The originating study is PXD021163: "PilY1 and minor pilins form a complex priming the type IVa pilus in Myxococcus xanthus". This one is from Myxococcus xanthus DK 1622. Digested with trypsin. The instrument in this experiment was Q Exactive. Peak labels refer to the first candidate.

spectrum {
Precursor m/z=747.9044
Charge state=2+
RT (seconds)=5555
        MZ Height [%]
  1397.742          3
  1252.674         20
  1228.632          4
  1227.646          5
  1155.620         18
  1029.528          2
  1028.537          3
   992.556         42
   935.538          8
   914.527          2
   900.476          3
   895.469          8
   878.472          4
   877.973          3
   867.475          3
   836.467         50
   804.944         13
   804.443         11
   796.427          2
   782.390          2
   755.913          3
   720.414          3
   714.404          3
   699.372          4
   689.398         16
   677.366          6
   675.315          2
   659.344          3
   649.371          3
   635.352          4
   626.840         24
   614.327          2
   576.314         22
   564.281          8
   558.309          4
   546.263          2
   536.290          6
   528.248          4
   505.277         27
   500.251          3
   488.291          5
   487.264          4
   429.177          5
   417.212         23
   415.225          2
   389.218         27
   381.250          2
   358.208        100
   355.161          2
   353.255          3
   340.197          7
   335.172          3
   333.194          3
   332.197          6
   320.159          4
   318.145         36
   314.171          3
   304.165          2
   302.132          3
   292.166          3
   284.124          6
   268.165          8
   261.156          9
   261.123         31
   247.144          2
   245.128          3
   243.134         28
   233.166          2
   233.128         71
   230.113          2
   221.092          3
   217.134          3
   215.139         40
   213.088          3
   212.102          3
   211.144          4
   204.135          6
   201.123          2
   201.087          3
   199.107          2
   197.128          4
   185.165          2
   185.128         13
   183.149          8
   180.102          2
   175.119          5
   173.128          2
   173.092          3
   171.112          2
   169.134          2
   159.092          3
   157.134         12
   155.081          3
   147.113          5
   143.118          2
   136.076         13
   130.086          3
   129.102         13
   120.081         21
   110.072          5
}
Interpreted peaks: y1 (147.113), y2 (204.135), y3 (261.156), y4 (358.208), y5 (505.277), y6 (576.314), y7 (689.398), y8 (836.467), y9 (935.538), y10 (992.556), y11 (1155.620), y12 (1252.674), y12(2+) (626.840), b2 (243.134), b6 (659.344), y1-H2O (129.102), y1-NH3 (130.086), y4-H2O (340.197), a2 (215.139), int. PG (155.081), int. PGG (212.102), int. FP-CO (217.134), int. YG (221.092), int. PY-CO (233.128), int. FP (245.128), int. VF (247.144), int. PY (261.123), int. GVF (304.165), int. PYG (318.145), int. YGV (320.159), int. FLA (332.197), int. PYGV (417.212), int. PYGVF (564.281), int. PYGVFL (677.366), immonium F (120.081), immonium Y (136.076)
Call: IEPYGVFLAFPGGK, probability 99%
PTMs: none
Chemical formula: C74H107N15O18
Theoretical neutral mass: 1493.7919 Da
Intensity explained: 71%
Bonds covered: 12 of 13
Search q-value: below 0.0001
Organism: Myxococcus xanthus
Residues whose order the peaks leave open: I1-E2
Probable second peptide in the scan: LAETAFPLGIAQQWRPQWK/3 at m/z 747.41, with b2 (185.128), b3 (314.171), y2 (333.194), y5 (714.404), b9 (900.476), y7 (1028.537), y9 (1227.646), y11 (1397.742)